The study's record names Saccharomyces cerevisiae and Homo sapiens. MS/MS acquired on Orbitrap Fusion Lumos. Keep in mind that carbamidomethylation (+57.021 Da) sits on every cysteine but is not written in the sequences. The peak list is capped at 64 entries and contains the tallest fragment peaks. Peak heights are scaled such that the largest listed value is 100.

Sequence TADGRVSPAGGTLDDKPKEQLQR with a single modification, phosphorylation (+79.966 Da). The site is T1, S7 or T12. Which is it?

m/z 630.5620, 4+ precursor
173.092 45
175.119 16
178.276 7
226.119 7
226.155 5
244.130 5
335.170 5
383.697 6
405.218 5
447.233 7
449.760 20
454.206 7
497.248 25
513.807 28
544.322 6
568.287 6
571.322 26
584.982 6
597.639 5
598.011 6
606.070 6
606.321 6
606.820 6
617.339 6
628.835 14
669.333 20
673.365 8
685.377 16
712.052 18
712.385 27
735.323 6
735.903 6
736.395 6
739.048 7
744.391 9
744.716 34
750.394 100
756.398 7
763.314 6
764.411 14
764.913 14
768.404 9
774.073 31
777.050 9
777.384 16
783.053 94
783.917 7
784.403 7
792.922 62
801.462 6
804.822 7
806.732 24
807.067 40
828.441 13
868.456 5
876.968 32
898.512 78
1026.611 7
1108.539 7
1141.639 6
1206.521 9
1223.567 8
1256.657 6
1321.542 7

The site of modification is S7; the peptide is TADGRVS[+79.9663]PAGGTLDDKPKEQLQR. Looking at y(13)++ at 764.411, y(14)++ at 792.922 and y(16)++ at 876.968, the match is with S7, not with T12. The ion evidence from b(2) at 173.092, y(20)+++ at 744.716 and y(21)+++ at 783.053 matches a modified S7 and not a modification on T1.

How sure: 95%
Ion assignments: 173.092 -> b(2), 175.119 -> y(1), 226.119 -> internal PAG, 226.155 -> internal KP, 244.130 -> internal DK, 335.170 -> b(7)-H3PO4++, 383.697 -> b(8)-H3PO4++, 449.760 -> y(7)++, 513.807 -> y(8)++, 544.322 -> y(4), 571.322 -> y(9)++, 584.982 -> y(16)+++, 606.070 -> prec-H3PO4++++, 606.321 -> prec-H3PO4++++ isotope, 628.835 -> y(10)++, 669.333 -> b(7)-H3PO4, 673.365 -> y(5), 685.377 -> y(11)++, 735.903 -> y(12)++, 736.395 -> y(12)++ isotope, 744.716 -> y(20)+++, 764.411 -> y(13)++, 764.913 -> y(13)++ isotope, 783.053 -> y(21)+++, 783.917 -> y(14)-H2O++, 792.922 -> y(14)++, 801.462 -> y(6), 806.732 -> y(22)+++, 807.067 -> y(22)+++ isotope, 828.441 -> y(15)++, 868.456 -> y(16)-NH3++, 876.968 -> y(16)++, 898.512 -> y(7), 1026.611 -> y(8), 1141.639 -> y(9), 1256.657 -> y(10)